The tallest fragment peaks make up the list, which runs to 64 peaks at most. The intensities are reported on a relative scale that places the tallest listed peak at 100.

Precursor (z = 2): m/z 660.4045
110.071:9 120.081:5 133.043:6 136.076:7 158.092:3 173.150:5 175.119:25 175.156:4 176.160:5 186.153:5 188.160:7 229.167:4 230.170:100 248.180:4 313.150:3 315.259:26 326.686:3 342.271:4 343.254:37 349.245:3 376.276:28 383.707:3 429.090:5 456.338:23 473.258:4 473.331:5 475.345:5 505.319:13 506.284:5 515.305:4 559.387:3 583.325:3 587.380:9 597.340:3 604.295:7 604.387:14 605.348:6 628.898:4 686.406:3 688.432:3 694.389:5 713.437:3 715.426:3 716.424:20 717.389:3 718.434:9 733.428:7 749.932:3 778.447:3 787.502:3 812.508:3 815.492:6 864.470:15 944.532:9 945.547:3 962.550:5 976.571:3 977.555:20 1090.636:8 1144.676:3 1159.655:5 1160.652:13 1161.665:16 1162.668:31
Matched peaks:
- whole tag, 230.17
- a1, 315.26
- b1, 343.25
- y1, 376.28
- b2, 456.34
- y2, 505.32
- a3, 559.39
- b3, 587.38
- y3, 604.39
- y4-H2O, 715.43
- b4, 716.42
- y4, 733.43
- b5, 815.49
- y5, 864.47
- b6, 944.53
- y6, 977.56
Candidates:
1) (tmt)-ILMEVEK(tmt) (99%)
Mods: a TMT 6/10/11-plex tag on the N-terminus and a TMT 6/10/11-plex tag on K7
Chemical formula: C54[13C]8H108N10[15N]2O16S
Calculated monoisotopic mass: 1318.7936 Da
Error: +0.6 ppm
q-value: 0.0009
Order not fixed by the main ion series: none

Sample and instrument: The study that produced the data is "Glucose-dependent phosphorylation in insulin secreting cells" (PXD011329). The biological material was derived from Rattus norvegicus. Conditions of this sample: strain: INS-1E; material: cell lysate; medium: Krebs-Ringer bicarbonate HEPES buffer; multiplexed conditions: high glucose 16.7 mM and low glucose 2.5 mM at 5, 30 and 60 min. Enzymatic digestion was performed using trypsin. The spectra were recorded on LTQ Orbitrap Elite.